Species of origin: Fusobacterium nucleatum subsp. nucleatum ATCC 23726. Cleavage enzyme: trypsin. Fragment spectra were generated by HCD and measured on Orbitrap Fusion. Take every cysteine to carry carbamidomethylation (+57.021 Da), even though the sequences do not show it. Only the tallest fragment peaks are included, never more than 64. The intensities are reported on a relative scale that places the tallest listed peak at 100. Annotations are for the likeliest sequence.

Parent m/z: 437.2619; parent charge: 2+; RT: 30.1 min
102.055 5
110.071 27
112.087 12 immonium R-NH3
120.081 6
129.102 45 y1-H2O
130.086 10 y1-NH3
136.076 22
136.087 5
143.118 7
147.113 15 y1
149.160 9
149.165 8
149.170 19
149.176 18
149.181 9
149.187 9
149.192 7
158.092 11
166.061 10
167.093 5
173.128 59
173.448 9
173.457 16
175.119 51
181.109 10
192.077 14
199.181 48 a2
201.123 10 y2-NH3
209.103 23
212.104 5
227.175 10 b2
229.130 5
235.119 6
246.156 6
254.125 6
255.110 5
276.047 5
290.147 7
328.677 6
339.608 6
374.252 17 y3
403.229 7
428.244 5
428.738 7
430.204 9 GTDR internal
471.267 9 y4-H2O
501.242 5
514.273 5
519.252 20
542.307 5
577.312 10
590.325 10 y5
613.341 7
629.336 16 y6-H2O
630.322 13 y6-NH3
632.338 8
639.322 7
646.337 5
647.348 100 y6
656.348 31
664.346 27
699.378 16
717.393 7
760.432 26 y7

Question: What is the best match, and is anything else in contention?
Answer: LLGTDRAK - almost certain, 99%

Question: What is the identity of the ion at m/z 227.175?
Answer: It is b2 at m/z 227.175: the first 2 residues (LL), charge 1+.

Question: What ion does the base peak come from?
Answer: The signal at m/z 647.348 corresponds to y6, namely the last 6 residues (GTDRAK), charge 1+.

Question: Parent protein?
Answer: Urocanate hydratase (hutU, D5RDU2), residues 370 to 377.